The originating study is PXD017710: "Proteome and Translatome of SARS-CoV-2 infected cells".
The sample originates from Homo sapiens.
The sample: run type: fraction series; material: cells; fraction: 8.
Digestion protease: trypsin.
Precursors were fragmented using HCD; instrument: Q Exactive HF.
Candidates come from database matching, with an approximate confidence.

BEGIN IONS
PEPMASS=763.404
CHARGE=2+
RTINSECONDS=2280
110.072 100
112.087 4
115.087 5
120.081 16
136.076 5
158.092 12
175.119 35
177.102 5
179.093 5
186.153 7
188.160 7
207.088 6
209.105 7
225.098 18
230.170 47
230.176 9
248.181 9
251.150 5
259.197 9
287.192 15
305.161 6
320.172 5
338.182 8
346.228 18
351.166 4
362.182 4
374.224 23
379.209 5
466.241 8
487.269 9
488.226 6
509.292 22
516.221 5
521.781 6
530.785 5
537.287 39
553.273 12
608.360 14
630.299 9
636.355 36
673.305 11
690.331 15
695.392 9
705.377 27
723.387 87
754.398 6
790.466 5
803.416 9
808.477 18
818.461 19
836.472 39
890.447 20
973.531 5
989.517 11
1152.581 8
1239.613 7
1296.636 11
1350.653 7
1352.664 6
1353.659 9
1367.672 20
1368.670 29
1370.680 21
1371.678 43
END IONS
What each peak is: 110.072 = H immonium, 112.087 = R-NH3 immonium, 120.081 = F immonium, 136.076 = Y immonium, 158.092 = y1-NH3, 175.119 = y1, 207.088 = internal HS-H2O, 225.098 = internal HS, 230.170 = cleaved tag, 251.150 = internal IH, 259.197 = a1, 287.192 = b1, 305.161 = y2-NH3, 320.172 = internal SIH-H2O, 338.182 = internal SIH, 346.228 = a2, 362.182 = y3-NH3, 374.224 = b2, 379.209 = y3, 466.241 = y4, 487.269 = b7²⁺, 509.292 = a3, 521.781 = b8-H2O²⁺, 530.785 = b8²⁺, 537.287 = b3, 553.273 = y5, 608.360 = a4, 636.355 = b4, 673.305 = y6-NH3, 690.331 = y6, 695.392 = a5, 705.377 = b5-H2O, 723.387 = b5, 754.398 = precursor-H2O²⁺, 803.416 = y7, 808.477 = a6, 818.461 = b6-H2O, 836.472 = b6, 890.447 = y8, 973.531 = b7, 989.517 = y9, 1152.581 = y10, 1239.613 = y11
Interpretation: (+229.16)-GSYVSIHSSGFR
Match confidence: confident
Alternatives: none in contention
Chemical formula: C65[13C]4H105N18[15N]O20
Matched intensity: 77%
Bond coverage: 10 of 11
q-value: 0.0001
Order taken from the database: G10-F11